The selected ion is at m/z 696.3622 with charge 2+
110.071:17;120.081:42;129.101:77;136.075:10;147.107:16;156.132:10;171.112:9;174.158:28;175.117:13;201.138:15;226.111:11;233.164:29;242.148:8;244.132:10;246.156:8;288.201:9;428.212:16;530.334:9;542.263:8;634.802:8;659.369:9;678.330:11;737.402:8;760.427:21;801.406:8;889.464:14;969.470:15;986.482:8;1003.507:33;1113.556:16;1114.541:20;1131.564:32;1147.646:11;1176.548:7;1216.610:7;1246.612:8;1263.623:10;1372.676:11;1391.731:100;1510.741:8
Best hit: FIQNETELELR (99%)
Theoretical neutral mass: 1390.7092 Da
Mass error: +0.4 ppm
Matched intensity: 36%
Backbone bonds with an ion: 8 of 10
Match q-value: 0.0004
Neutral mass: 1390.710 Da
Peak annotations: 120.08 (imm. F); 175.12 (y1); 233.16 (a2); 288.20 (y2); 530.33 (y4); 659.37 (y5); 760.43 (y6); 889.46 (y7); 986.48 (y8-NH3); 1003.51 (y8); 1113.56 (y9-H2O); 1114.54 (y9-NH3); 1131.56 (y9)

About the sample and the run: The sample was digested using trypsin.